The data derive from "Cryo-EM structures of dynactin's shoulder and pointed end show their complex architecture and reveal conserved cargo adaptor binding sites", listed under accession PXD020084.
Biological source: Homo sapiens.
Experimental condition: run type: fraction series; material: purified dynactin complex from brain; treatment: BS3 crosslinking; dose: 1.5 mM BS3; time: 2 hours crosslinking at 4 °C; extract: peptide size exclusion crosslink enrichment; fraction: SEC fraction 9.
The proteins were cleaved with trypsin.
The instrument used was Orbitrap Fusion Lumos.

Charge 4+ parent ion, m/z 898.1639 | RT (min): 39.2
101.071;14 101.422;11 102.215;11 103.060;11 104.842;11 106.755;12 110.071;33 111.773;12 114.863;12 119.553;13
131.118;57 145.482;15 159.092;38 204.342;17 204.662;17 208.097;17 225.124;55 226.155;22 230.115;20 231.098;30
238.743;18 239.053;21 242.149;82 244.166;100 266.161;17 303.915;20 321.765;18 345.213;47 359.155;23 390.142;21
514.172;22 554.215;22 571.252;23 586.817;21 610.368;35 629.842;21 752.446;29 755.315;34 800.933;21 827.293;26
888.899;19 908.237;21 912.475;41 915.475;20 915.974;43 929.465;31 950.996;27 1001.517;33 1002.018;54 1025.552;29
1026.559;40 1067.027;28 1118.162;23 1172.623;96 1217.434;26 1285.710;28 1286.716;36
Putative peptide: LQSEC[+57.0215]HPDTC[+57.0215]TQMTATEQWIFLC[+57.0215]AAHKTPK (90%)
Modifications: carbamidomethylation on C5, carbamidomethylation on C10 and carbamidomethylation on C23
Formula: C153H237N43O49S4
Intensity explained: 66%
Backbone bonds with an ion: 14 of 29
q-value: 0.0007
From protein: MOB-like protein phocein (MOB4, Q9Y3A3)
Measured neutral mass: 3588.626 Da
Fragment annotation: y2 244.166, y10 1172.623, b2 242.149, b2-NH3 225.124, y17++ isotope 1002.018, y3 345.213, y15++ isotope 915.974, y8 912.475, imm W 159.092, y11 isotope 1286.716, y5 610.368, b6 755.315, y17++ 1001.517, imm H 110.071, internal TE 231.098, y9 1025.552, y7 752.446, y18++ 1067.027, y11 1285.710, y16++ 950.996, internal TEQ 359.155, internal SEC[+57.0215]H 514.172, y2-H2O 226.155, y10++ 586.817, internal C[+57.0215]TQ 390.142, y15++ 915.475, internal TQ 230.115, internal HK 266.161, imm Q 101.071